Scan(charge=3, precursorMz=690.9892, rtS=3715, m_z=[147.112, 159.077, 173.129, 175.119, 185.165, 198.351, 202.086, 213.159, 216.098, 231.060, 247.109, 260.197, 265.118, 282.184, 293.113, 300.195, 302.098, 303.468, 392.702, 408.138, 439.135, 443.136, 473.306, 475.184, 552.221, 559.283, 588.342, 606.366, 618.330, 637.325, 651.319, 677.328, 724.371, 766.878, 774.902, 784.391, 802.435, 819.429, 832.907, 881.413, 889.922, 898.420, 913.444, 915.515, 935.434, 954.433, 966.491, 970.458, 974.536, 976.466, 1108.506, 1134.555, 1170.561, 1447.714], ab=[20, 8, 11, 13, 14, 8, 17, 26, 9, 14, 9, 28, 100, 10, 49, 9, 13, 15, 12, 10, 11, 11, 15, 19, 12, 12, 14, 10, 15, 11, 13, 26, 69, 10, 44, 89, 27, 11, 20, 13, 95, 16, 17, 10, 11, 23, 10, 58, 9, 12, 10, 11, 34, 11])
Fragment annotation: y1 (147.11); int. VL-CO (185.17); int. VL (213.16); int. DD (231.06); y2 (260.20); a2 (265.12); b2 (293.11); b3 (408.14); y4 (473.31); y5 (588.34); y10++ (618.33); y12++ (724.37); y13++ (774.90); y15-NH3++ (881.41); y15++ (889.92); y16++ (954.43)
Peptide call: YEDDTPDFDKEKDNVLK (prob. 0.99)
Modifications: none | Elemental formula: C90H135N21O35 | Theoretical neutral mass: 2069.9429 Da | Precursor error: +1.4 ppm | Share of listed intensity explained: 47% | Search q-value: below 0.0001 | Species: Bacillus atrophaeus | Observed mass: 2069.946 Da

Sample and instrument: The sample under study is from Bacillus atrophaeus ATCC 9372. Digestion enzyme: trypsin. The experiment used Q Exactive HF as its mass spectrometer.